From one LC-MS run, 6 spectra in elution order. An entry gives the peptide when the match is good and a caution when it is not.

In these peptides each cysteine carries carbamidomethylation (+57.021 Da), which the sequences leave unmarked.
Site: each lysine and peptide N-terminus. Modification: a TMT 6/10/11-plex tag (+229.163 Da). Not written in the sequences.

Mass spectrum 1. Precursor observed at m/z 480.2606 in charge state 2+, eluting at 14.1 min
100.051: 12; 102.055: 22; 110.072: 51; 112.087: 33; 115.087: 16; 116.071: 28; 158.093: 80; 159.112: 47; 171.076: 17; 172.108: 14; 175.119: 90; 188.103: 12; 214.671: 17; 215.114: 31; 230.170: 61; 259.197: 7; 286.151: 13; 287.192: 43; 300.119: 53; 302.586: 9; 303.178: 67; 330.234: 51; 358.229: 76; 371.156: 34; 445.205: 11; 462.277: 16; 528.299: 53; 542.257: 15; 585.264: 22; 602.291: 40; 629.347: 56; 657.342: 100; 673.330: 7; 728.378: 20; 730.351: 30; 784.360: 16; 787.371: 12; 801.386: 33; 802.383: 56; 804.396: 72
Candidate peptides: no reliable match
Precursor neutral mass: 958.507 Da

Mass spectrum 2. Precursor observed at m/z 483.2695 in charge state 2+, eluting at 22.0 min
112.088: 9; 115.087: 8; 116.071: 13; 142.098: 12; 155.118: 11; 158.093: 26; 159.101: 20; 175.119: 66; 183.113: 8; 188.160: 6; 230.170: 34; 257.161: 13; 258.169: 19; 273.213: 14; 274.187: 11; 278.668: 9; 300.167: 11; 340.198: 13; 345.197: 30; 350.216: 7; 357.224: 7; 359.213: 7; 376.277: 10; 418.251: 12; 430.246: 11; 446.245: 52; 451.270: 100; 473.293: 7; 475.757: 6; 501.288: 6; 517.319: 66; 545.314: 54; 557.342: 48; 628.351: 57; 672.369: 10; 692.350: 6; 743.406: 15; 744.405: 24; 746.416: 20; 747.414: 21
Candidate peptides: none found
Precursor neutral mass: 964.524 Da

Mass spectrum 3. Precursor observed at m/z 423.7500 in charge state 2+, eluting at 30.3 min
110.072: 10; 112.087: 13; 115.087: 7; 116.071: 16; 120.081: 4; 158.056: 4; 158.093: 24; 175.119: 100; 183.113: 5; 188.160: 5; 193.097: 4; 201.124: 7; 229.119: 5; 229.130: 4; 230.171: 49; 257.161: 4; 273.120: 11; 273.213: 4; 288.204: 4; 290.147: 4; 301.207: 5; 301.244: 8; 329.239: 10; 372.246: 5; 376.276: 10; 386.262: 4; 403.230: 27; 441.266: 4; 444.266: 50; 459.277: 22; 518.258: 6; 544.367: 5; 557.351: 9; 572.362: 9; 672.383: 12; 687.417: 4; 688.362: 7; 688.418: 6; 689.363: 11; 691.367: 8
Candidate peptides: no confident match
Precursor neutral mass: 845.485 Da

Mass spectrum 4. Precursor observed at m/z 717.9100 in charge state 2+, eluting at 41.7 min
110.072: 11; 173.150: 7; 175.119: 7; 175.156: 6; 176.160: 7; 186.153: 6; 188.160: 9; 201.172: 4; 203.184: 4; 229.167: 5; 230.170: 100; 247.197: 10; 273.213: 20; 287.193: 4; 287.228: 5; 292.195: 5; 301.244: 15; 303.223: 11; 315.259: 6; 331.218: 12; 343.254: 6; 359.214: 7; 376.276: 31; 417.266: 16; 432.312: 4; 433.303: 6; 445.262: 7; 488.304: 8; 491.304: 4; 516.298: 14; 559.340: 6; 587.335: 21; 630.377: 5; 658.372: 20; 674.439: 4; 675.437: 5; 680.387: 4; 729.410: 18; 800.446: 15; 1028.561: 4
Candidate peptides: unknown
Precursor neutral mass: 1433.805 Da

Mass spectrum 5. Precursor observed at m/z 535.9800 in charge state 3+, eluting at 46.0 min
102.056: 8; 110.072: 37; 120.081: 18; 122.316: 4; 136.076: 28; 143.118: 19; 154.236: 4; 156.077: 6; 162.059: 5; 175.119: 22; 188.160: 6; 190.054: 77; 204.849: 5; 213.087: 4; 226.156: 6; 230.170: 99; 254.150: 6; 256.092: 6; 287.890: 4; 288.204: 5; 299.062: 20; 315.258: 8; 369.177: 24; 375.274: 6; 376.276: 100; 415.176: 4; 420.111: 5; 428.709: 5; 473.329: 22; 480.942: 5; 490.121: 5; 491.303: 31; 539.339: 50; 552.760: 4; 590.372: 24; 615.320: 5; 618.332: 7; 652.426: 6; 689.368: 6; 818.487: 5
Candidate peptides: unknown
Precursor neutral mass: 1604.918 Da

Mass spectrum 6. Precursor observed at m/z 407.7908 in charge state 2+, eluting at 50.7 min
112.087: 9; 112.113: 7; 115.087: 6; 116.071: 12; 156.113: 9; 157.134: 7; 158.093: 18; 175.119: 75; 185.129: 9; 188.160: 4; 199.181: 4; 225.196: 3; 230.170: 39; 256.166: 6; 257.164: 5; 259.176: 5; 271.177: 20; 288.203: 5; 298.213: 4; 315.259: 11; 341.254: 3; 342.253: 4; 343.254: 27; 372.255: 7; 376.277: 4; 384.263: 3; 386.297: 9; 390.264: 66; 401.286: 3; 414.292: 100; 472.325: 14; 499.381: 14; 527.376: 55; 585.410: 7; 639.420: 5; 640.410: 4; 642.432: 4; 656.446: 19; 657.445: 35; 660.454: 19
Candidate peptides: unknown
Precursor neutral mass: 813.567 Da

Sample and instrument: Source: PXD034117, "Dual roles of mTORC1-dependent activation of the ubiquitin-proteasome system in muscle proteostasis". The material is from Mus musculus. Proteomics of mouse muscle with chronic mTORC1 stimulation through muscle-specific Tsc1 deletion, with or without PKB/Akt stimulation, compared with controls. The study tests how mTORC1 drives ubiquitin-proteasome system stimulation and muscle atrophy. Sample details: material: skeletal muscle. The sample was digested using trypsin. The mass spectrometer used for acquisition was Q Exactive HF.